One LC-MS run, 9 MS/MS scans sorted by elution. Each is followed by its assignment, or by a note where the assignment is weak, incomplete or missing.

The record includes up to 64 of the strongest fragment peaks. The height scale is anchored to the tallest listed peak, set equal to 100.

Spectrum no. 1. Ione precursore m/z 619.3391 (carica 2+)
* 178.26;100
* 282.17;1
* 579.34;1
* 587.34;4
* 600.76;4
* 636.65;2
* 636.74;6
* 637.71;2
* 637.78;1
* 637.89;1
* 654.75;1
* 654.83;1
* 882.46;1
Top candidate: no peptide assigned

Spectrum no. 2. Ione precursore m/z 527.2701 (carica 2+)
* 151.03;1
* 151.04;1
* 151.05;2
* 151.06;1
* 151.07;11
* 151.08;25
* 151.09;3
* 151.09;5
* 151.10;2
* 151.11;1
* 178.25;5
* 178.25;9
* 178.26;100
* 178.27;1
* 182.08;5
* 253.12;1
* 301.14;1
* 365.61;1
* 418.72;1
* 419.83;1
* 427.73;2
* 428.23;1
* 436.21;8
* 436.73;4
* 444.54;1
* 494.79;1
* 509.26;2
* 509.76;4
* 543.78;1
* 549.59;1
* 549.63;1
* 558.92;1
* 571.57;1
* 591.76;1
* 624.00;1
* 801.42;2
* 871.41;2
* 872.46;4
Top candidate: no reliable match

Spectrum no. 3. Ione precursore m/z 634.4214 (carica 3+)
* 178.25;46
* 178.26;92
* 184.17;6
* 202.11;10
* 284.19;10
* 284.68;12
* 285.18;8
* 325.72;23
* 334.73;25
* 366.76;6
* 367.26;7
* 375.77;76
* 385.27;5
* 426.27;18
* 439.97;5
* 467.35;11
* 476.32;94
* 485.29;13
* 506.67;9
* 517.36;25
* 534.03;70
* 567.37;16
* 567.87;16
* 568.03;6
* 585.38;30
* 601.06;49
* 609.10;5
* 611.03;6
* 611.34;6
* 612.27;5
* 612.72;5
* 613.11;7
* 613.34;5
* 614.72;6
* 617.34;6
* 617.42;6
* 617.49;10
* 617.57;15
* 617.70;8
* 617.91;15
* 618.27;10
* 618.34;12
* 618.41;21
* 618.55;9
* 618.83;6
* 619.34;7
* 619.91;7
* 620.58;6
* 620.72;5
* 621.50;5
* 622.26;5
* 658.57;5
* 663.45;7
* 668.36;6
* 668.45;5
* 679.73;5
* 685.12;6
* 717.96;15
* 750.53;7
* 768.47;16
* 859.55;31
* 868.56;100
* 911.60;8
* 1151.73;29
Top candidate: not identified

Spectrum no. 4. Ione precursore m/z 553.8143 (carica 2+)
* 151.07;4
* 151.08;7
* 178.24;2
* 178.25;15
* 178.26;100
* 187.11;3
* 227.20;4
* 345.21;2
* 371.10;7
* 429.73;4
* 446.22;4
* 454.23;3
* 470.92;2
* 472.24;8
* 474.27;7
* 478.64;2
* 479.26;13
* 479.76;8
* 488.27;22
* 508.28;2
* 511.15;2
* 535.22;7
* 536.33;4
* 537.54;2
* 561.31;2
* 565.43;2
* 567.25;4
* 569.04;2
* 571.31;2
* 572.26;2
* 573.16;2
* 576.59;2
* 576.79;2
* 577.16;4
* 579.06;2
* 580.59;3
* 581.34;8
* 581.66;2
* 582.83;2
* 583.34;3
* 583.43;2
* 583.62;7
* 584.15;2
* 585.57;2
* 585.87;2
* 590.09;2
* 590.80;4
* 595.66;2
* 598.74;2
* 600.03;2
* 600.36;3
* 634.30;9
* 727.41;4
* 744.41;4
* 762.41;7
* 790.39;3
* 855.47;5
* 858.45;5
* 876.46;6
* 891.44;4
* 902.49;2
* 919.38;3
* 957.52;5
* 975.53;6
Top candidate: EVTRIYNVI, 90%
Cleavages seen: 4 of 8
Peak identities: 345.21 = y3 | 429.73 = b7-H2O++ | 479.26 = b8-H2O++ | 479.76 = b8-NH3++ | 488.27 = b8++ | 508.28 = y4 | 581.34 = b5-H2O | 744.41 = b6-H2O | 762.41 = b6 | 858.45 = b7-H2O | 876.46 = b7 | 957.52 = b8-H2O | 975.53 = b8

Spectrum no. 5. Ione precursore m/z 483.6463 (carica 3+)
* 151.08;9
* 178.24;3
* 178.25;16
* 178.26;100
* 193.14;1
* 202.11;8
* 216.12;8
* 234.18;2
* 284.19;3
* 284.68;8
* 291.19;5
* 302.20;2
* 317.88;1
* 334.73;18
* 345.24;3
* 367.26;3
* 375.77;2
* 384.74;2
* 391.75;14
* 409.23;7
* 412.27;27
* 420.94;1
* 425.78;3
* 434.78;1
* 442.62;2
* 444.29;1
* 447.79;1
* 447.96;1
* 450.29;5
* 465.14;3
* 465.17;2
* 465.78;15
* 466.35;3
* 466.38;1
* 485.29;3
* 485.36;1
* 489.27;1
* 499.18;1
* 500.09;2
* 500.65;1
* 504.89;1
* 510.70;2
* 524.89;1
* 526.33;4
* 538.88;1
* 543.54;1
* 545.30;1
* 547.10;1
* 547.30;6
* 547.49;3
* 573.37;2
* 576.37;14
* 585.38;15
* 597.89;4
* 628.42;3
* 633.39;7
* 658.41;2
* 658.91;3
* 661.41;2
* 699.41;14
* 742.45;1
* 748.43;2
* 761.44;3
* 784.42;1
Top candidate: not identified

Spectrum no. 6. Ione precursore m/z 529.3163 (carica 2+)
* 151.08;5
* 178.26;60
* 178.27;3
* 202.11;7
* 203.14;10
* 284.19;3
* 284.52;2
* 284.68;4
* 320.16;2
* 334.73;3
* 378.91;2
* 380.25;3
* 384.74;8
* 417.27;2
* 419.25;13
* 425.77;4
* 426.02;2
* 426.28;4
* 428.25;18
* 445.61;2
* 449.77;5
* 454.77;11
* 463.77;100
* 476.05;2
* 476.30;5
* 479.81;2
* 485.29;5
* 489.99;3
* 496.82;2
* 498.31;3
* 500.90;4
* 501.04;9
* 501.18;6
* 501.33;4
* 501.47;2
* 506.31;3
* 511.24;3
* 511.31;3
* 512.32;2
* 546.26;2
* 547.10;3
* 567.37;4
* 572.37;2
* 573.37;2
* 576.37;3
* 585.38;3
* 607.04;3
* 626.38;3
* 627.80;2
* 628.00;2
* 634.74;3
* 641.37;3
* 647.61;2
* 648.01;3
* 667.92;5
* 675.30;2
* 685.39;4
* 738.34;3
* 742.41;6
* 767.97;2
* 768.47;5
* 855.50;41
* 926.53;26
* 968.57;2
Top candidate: RIIEETLAL, 85%
Cleavages seen: 5 of 8
Peak identities: 203.14 = y2 | 417.27 = y4 | 419.25 = b7-H2O++ | 428.25 = b7++ | 454.77 = b8-H2O++ | 463.77 = b8++ | 512.32 = b4 | 641.37 = b5 | 742.41 = b6 | 855.50 = b7 | 926.53 = b8

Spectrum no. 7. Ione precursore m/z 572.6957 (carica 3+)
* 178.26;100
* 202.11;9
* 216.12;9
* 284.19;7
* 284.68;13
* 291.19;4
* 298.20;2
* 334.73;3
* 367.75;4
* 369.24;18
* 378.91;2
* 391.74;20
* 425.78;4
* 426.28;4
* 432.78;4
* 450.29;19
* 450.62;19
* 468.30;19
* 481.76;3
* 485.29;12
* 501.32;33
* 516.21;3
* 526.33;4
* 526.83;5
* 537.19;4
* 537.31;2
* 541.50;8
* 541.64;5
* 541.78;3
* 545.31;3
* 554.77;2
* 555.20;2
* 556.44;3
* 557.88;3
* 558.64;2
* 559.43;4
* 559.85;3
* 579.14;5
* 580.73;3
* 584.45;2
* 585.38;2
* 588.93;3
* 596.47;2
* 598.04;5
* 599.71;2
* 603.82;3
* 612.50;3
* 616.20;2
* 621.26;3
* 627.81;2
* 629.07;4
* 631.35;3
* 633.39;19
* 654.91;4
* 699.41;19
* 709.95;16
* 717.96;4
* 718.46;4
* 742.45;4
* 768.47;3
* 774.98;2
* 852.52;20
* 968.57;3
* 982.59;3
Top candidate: unknown

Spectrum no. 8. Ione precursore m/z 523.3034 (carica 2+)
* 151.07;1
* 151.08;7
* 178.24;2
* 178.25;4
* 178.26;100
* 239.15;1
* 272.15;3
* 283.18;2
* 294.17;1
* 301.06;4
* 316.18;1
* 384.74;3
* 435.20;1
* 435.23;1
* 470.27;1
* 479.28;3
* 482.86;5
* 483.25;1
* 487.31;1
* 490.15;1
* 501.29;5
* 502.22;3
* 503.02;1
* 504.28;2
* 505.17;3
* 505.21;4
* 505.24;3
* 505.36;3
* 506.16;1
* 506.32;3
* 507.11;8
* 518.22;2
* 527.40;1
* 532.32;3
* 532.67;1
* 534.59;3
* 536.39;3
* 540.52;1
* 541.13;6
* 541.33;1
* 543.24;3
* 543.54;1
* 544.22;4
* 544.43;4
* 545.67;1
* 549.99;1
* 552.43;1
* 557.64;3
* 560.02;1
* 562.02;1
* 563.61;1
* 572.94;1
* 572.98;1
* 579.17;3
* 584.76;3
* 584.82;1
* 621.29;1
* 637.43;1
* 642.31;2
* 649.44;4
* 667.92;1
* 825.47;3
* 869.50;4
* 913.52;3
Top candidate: unassigned

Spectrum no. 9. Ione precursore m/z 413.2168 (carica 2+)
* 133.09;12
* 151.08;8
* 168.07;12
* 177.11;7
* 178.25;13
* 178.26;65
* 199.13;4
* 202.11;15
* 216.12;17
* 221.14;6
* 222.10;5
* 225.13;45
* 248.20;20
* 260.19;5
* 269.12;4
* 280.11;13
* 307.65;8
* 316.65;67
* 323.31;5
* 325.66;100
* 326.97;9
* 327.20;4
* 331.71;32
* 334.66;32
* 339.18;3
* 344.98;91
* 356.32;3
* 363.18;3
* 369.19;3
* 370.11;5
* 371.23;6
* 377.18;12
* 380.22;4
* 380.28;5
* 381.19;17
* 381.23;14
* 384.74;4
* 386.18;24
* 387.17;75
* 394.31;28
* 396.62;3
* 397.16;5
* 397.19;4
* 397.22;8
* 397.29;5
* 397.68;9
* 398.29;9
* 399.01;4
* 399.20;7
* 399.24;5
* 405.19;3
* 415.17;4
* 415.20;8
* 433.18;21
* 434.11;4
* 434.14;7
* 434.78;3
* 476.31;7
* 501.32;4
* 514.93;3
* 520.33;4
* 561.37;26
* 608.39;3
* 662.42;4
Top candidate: no reliable match

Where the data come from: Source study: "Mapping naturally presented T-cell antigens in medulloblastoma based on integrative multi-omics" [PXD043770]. Sampled organism(s): Homo sapiens. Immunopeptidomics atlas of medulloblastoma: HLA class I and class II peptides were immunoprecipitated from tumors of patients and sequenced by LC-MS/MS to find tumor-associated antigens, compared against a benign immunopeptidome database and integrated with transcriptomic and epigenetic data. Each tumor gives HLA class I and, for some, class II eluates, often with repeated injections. Keep in mind that nobody digested this sample with a protease before measuring it. MS/MS on Orbitrap Fusion Lumos, fragmentation by CID.